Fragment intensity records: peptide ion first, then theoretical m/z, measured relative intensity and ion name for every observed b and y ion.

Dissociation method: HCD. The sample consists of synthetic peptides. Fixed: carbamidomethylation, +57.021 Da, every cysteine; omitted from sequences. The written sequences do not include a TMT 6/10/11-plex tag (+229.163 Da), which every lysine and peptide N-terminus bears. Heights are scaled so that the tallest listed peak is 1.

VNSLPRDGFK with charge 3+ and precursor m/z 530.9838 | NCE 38
(329.239, 0.03) "b1"; (376.276, 0.05) "y1"; (443.282, 0.03) "b2"; (448.779, 0.02) "b6^2";
(474.777, 0.02) "y6^2"; (506.293, 0.04) "b7^2"; (523.344, 0.02) "y2"; (530.314, 0.13) "b3";
(531.319, 1.00) "y7^2"; (574.835, 0.01) "y8^2"; (580.366, 0.06) "y3"; (631.856, 0.04) "y9^2";
(643.398, 0.06) "b4"; (695.393, 0.04) "y4"

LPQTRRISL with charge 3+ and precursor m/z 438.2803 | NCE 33
(132.102, 0.23) "y1"; (219.134, 0.26) "y2"; (322.714, 0.02) "y5^2"; (343.254, 1.00) "b1";
(373.238, 0.04) "y6^2"; (413.261, 0.08) "b5^2"; (440.307, 0.04) "b2"; (485.793, 0.27) "y8^2";
(488.319, 0.06) "y4"; (491.311, 0.06) "b6^2"; (568.366, 0.08) "b3"; (669.413, 0.02) "b4"

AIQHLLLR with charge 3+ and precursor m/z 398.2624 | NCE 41
(175.119, 0.63) "y1"; (288.203, 0.14) "y2"; (301.207, 1.00) "b1"; (326.219, 0.04) "y5^2";
(340.208, 0.04) "b4^2"; (401.287, 0.37) "y3"; (414.291, 0.76) "b2"; (514.371, 0.47) "y4";
(542.350, 0.54) "b3"; (651.430, 0.09) "y5"; (679.409, 0.03) "b4"; (779.489, 0.01) "y6"

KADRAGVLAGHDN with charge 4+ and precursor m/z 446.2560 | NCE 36
(133.061, 0.05) "y1"; (248.088, 0.04) "y2"; (310.536, 0.02) "b4^3"; (353.222, 0.02) "b6^3";
(385.147, 0.02) "y3"; (386.245, 0.03) "b7^3"; (387.250, 0.05) "b3^2"; (423.940, 0.09) "b8^3";
(447.619, 0.20) "b9^3"; (466.626, 1.00) "b10^3"; (512.312, 0.01) "b11^3"; (513.205, 0.01) "y5";
(550.654, 0.02) "b12^3"; (578.864, 0.04) "b7^2"; (635.406, 0.05) "b8^2"; (670.924, 0.04) "b9^2";
(699.435, 0.10) "b10^2"

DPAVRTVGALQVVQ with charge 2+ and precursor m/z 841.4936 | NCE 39
(147.076, 0.49) "y1"; (246.145, 0.18) "y2"; (345.197, 1.00) "b1"; (442.250, 0.03) "b2";
(484.790, 0.01) "b7^2"; (513.287, 0.16) "b3"; (535.819, 0.01) "y10^2"; (548.819, 0.17) "b9^2";
(605.361, 0.21) "b10^2"; (612.355, 0.12) "b4"; (669.399, 0.65) "y13^2"; (718.925, 0.13) "b12^2";
(768.457, 0.05) "b5"; (1025.594, 0.01) "b8"; (1070.632, 0.01) "y10"; (1096.631, 0.03) "b9";
(1209.715, 0.07) "b10"; (1337.790, 0.17) "y13"

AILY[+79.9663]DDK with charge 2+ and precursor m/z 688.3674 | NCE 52
(301.207, 1.00) "b1"; (376.276, 0.25) "y1"; (414.291, 0.35) "b2"; (491.303, 0.07) "y2";
(527.375, 0.08) "b3"; (606.330, 0.03) "y3"; (770.405, 0.01) "b4"

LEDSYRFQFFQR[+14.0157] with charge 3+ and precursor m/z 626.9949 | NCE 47
(189.135, 1.00) "y1"; (317.193, 0.10) "y2"; (343.254, 0.32) "b1"; (464.262, 0.14) "y3";
(472.297, 0.24) "b2"; (497.264, 0.12) "b6^2"; (587.324, 0.74) "b3"; (611.330, 0.18) "y4";
(634.827, 0.10) "b8^2"; (674.356, 0.35) "b4"; (739.389, 0.14) "y5"; (837.419, 0.05) "b5";
(886.457, 0.17) "y6"

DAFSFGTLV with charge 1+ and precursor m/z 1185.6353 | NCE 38
(231.170, 0.02) "y2"; (345.197, 1.00) "b1"; (416.234, 0.99) "b2"; (563.303, 0.79) "b3";
(650.335, 0.69) "b4"; (797.403, 0.19) "b5"; (854.425, 0.34) "b6"; (955.472, 0.13) "b7";
(1068.556, 0.03) "b8"